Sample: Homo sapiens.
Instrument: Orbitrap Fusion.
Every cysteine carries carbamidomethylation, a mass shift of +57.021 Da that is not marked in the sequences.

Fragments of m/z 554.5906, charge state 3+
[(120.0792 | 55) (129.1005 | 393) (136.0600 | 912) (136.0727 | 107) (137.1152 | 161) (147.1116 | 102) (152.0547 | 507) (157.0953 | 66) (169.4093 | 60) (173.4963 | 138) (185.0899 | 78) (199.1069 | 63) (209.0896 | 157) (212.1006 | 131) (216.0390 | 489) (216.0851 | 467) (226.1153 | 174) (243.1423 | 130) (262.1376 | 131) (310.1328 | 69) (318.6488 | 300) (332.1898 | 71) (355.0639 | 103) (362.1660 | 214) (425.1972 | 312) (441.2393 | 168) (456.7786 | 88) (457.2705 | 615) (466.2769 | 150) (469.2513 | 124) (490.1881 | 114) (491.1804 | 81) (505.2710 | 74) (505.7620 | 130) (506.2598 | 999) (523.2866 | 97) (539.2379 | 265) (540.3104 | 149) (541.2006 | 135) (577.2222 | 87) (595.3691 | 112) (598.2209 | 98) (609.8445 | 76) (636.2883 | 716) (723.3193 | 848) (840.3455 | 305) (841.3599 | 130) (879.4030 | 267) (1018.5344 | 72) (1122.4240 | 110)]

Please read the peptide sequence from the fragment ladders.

For the precursor at m/z 554.5906 in charge state 3+, the neutral mass is 1660.750 Da.

The y series is read from the C-terminus and starts from water plus a proton (19.018):
y1 147.1116: +128.0938 = K
y2 262.1376: +115.0260 = D
y3 425.1972: +163.0596 = Y
y4 539.2379: +114.0407 = N
y5 636.2883: +97.0504 = P
y6 723.3193: +87.0310 = S
y(n) 879.4030: +156.0837 = a gap that may be R, or G + V (this step gives no order)
y(n) 1122.4240: +243.0210 = Y(+79.97)
Beyond the last y ion, up to the whole peptide (MH+): 539.33 = an unread stretch

b series, N-terminal end first, starting from the mass of a proton (1.007):
b2 243.1423: +242.1350 = a gap that may be E + L/I, or K + N (this step gives no order)
b4 441.2393: +198.0970 = a gap that may be P + T (this step gives no order)
b5 540.3104: +99.0711 = V
b(n) 840.3455: +300.0351 = an unread stretch

From b 840.3455, y 879.4030 and the neutral mass: 56.98 = G
From b 840.3455, y 723.3193 and the neutral mass: 99.10 = V

From these steps alone: <gap 242.1350><gap 198.0970>VY[Phospho]GVSPNYDK.

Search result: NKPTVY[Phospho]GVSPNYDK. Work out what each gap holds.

The gap of 242.1350 is NK, calculated 242.138.
The gap of 198.0970 is PT, calculated 198.100.
The peptide's calculated mass is 1660.750 Da.

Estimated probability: 98%
Fragment ions:
129.1005: y1-H2O
136.0727: Imm-Y
147.1116: y1
216.0390: Imm-Y(ph)
226.1153: b2-NH3
243.1423: b2
262.1376: y2
310.1328: y5-NH3++
318.6488: y5++
362.1660: y6++
425.1972: y3
441.2393: b4
490.1881: int(PNYD)
523.2866: b5-NH3
539.2379: y4
540.3104: b5
541.2006: int(PTVY[Phospho])
598.2209: int(PTVY[Phospho]G)
636.2883: y5
723.3193: y6
840.3455: b7
841.3599: b7 isotope
879.4030: y8
1122.4240: y9